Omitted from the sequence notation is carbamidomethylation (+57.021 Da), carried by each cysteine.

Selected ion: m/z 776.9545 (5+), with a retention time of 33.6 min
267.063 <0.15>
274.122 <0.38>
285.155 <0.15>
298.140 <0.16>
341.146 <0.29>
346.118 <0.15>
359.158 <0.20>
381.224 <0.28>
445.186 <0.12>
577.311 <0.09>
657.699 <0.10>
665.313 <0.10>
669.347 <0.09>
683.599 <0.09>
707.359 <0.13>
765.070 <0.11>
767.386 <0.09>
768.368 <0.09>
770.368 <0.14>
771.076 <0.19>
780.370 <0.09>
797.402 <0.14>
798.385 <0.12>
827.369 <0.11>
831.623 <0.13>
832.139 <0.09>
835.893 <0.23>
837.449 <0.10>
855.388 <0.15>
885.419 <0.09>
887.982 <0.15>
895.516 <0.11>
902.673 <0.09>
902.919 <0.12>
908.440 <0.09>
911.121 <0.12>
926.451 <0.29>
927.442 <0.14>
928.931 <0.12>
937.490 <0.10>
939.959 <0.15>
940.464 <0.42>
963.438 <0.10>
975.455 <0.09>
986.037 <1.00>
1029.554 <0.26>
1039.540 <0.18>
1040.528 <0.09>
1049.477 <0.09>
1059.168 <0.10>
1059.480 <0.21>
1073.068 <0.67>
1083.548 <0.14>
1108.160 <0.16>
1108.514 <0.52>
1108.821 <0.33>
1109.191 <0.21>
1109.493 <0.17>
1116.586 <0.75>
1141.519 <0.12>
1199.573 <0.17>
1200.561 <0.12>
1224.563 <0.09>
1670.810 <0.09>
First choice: ICANVFCGAGRECAVTEKGEPTCLCIEQCKPHK at M+1 (tentative) or ICAN[Deamidated]VFCGAGRECAVTEKGEPTCLCIEQCKPHK (tentative)
Species: Homo sapiens
Assignments (top candidate):
274.12 b2
926.45 y7
381.22 y3
835.89 y13²⁺
1039.54 y8
1199.57 y9
1108.16 y28³⁺
346.12 int CAN
285.16 int ANV
797.40 y6
445.19 int CANV
928.93 y15²⁺
827.37 y13-NH3²⁺
669.35 y5
1670.81 y13
780.37 y6-NH3
908.44 y7-H2O

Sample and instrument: The sample is from Homo sapiens. Conditions of this sample: strain: primary adipose-derived stem cells; medium: StemPro E8 serum- and albumin-free medium; time: 24 h preconditioning; method: nanoUPLC C18 reversed phase, Q Exactive Plus, positive mode, label-free. Digestion enzyme: trypsin. The method of fragmentation was HCD.